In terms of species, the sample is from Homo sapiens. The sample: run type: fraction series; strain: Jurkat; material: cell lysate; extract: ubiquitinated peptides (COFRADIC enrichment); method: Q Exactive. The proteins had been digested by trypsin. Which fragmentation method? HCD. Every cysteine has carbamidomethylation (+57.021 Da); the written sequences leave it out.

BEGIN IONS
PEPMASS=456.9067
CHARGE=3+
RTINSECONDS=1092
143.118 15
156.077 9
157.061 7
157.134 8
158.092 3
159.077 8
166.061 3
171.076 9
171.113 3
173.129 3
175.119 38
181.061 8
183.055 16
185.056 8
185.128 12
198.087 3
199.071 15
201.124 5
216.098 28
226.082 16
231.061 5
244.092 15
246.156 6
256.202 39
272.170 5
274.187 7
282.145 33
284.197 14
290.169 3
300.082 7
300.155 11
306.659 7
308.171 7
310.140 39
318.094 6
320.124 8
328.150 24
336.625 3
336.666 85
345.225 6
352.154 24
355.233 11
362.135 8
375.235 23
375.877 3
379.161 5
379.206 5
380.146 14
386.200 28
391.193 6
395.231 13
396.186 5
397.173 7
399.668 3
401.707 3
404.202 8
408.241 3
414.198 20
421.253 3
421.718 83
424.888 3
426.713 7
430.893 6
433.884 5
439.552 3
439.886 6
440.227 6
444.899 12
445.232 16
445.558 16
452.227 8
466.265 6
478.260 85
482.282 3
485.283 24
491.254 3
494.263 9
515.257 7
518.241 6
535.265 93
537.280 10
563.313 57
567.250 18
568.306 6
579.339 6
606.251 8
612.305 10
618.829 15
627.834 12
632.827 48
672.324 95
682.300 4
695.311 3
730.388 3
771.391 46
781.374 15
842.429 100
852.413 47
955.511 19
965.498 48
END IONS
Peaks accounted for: y1 +R 175.12, y2 +V 274.19, y3 +T 375.24, y4 +C 535.27, y5 +H 672.32, y5++ 336.67, y6 +V 771.39, y6++ 386.20, y7 +A 842.43, y7++ 421.72, y8 +I 955.51, y8++ 478.26, y9++ +K[Acetyl] 563.31, y9+++ 375.88, y10++ +E 627.83, b2 +NE 244.09, b3 +K[Acetyl] 414.20, y1-NH3 158.09, y4-NH3 518.24, y5-NH3++ 328.15, y10-H2O++ 618.83, b2-H2O 226.08, b3-H2O 396.19, b3-NH3 397.17, a2 216.10, internal-IA-CO 157.13, internal-AV 171.11, internal-TV-CO 173.13, internal-IA 185.13, internal-TV 201.12, internal-K[Acetyl]I-CO 256.20, internal-EK[Acetyl]-H2O 282.15, internal-K[Acetyl]I 284.20, internal-EK[Acetyl] 300.16, internal-AVH 308.17, internal-K[Acetyl]IA 355.23, internal-IAVH 421.25, immonium K(ac) 143.12
Candidate: NEK[Acetyl]IAVHCTVR
Estimated confidence: 98%
Competing matches: nothing close
Elemental formula: C57H97N19O18S | Calculated monoisotopic mass: 1367.6980 Da | Bonds covered: 10 of 10 | From protein: Large ribosomal subunit protein uL5 (RPL11, P62913) | Protein's organism: Homo sapiens